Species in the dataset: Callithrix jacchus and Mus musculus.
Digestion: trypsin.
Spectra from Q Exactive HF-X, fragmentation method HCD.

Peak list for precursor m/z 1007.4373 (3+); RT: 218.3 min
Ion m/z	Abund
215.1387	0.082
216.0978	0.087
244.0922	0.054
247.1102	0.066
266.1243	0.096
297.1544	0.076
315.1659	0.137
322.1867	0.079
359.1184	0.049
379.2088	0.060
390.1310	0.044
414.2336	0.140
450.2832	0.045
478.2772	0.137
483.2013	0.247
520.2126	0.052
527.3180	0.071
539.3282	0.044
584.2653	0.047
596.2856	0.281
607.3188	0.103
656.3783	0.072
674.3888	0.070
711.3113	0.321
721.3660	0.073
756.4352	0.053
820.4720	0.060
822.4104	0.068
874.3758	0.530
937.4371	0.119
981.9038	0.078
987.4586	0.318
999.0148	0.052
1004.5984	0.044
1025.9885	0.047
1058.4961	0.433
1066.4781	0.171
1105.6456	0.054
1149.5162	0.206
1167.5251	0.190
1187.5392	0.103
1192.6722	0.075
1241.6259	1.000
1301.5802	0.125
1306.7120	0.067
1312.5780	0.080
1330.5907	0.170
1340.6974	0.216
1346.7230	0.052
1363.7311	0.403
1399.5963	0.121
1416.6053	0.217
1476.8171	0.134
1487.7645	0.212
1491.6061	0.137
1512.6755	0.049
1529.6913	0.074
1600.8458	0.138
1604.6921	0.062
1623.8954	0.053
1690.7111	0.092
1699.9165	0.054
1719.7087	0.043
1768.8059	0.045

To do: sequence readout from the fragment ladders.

Precursor at m/z 1007.4373 and 3+, hence neutral mass 3019.290 Da.

Starting from water plus a proton (19.018), the y series reads from the C-terminus:
y2 322.1867: +303.1689 = possibly F + R (order not shown)
y3 483.2013: +161.0146 = C(+58.01)
y4 596.2856: +113.0843 = L/I
y5 711.3113: +115.0257 = D
y6 874.3758: +163.0645 = Y
y7 987.4586: +113.0828 = L/I
y8 1058.4961: +71.0375 = A
y9 1187.5392: +129.0431 = E
y10 1301.5802: +114.0410 = N
y11 1416.6053: +115.0251 = D
y12 1529.6913: +113.0860 = L/I
y13 1690.7111: +161.0198 = C(+58.01)
From the final y ion to the whole peptide (MH+): 1329.59 = a stretch of undetermined residues

b series, N-terminal residue first, counted from a proton (1.007):
b2 266.1243: +265.1170 = possibly H + Q (order not shown)
b3 379.2088: +113.0845 = L/I
b4 478.2772: +99.0684 = V
b5 607.3188: +129.0416 = E
b6 721.3660: +114.0472 = N
b7 822.4104: +101.0444 = T
b8 937.4371: +115.0267 = D
b9 1066.4781: +129.0410 = E
b10 1167.5251: +101.0470 = T
b11 1330.5907: +163.0656 = Y
b12 1491.6061: +161.0154 = C(+58.01)
b13 1604.6921: +113.0860 = L/I
b14 1719.7087: +115.0166 = D

Combined: [265.1170 Da]LVENTDETYC(+58.01)LDNEALYDLC(+58.01)[303.1689 Da]. These steps give only the mass of each gap. L is written for L/I.

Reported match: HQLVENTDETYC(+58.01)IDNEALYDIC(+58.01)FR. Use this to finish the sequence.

HQ weighs 265.117, for the gap of 265.1170.
FR weighs 303.170, for the gap of 303.1689.
The whole peptide comes to 3019.285 Da, against 3019.290 measured.

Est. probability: 99%
Fragment ions: 216.0978 -> int NT | 244.0922 -> int EN | 266.1243 -> b2+ | 322.1867 -> y2+ | 359.1184 -> int DNE | 379.2088 -> b3+ | 390.1310 -> int C(+58.01)ID | 450.2832 -> a4+ | 478.2772 -> b4+ | 483.2013 -> y3+ | 584.2653 -> b10++ | 596.2856 -> y4+ | 607.3188 -> b5+ | 711.3113 -> y5+ | 721.3660 -> b6+ | 822.4104 -> b7+ | 874.3758 -> y6+ | 937.4371 -> b8+ | 981.9038 -> b16++ | 987.4586 -> y7+ | 1058.4961 -> y8+ | 1066.4781 -> b9+ | 1149.5162 -> b10-H2O+ | 1167.5251 -> b10+ | 1187.5392 -> y9+ | 1301.5802 -> y10+ | 1312.5780 -> b11-H2O+ | 1330.5907 -> b11+ | 1416.6053 -> y11+ | 1491.6061 -> b12+ | 1512.6755 -> y12-NH3+ | 1529.6913 -> y12+ | 1604.6921 -> b13+ | 1690.7111 -> y13+ | 1719.7087 -> b14+